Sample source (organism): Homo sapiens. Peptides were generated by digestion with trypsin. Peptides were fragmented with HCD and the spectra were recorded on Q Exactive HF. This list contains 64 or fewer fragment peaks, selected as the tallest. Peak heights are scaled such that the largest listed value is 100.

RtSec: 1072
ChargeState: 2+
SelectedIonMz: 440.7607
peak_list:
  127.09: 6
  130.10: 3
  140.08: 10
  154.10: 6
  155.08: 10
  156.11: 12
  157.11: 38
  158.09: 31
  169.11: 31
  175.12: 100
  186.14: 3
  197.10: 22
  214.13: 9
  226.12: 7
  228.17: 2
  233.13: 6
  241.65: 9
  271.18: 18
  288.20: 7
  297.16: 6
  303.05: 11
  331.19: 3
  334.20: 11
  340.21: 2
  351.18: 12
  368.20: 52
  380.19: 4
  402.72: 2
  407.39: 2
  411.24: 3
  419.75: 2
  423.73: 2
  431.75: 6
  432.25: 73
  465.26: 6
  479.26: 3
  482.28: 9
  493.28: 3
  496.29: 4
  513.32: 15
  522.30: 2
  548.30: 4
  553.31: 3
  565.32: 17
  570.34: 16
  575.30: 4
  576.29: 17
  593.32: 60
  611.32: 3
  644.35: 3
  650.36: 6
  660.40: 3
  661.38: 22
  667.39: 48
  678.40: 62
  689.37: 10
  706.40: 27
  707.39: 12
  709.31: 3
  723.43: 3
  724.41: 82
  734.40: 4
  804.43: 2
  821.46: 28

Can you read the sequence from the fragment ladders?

Neutral precursor mass: 879.507 Da, from m/z 440.7607 at charge 2+.

The y ladder begins at 19.018 (water plus a proton) and is read from the C-terminus:
y1 175.12: +156.10 = R
y2 288.20: +113.08 = L/I
y4 513.32: +225.12 = tentatively P + Q, order unknown
y5 570.34: +57.02 = G
y6 667.39: +97.05 = P
y7 724.41: +57.02 = G
Subtract the last y ion from the whole peptide (MH+): 156.10 = R

b-ion series, N-terminus onward, starting at 1.007 (a proton):
b2 214.13: +213.12 = tentatively G + R, or N + V, order unknown
b4 368.20: +154.07 = tentatively G + P, order unknown
b5 465.26: +97.06 = P
b6 593.32: +128.06 = Q
b7 706.40: +113.08 = L/I
Last b ion to MH+ minus water: 156.10 = R

Assigned peptide RGPGPQLR, theoretical mass 879.504 Da. The masses do not tell L from I, so that choice is not read from the ladders.

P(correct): 99%
Explained peaks: internal GP-CO 127.09, internal GP 155.08, y1-H2O 157.11, y1-NH3 158.09, y1 175.12, a2 186.14, b2-NH3 197.10, b2 214.13, internal PQ 226.12, b5(2+) 233.13, y2-NH3 271.18, y2 288.20, b6(2+) 297.16, y6(2+) 334.20, a4 340.21, b4-NH3 351.18, b4 368.20, internal PGPQ 380.19, p-H2O(2+) 431.75, p-NH3(2+) 432.25, b5 465.26, internal PGPQL 493.28, y4-NH3 496.29, y4 513.32, y5-NH3 553.31, a6 565.32, y5 570.34, b6-H2O 575.30, b6-NH3 576.29, b6 593.32, y6-NH3 650.36, y6 667.39, a7 678.40, b7-NH3 689.37, b7 706.40, y7-NH3 707.39, y7 724.41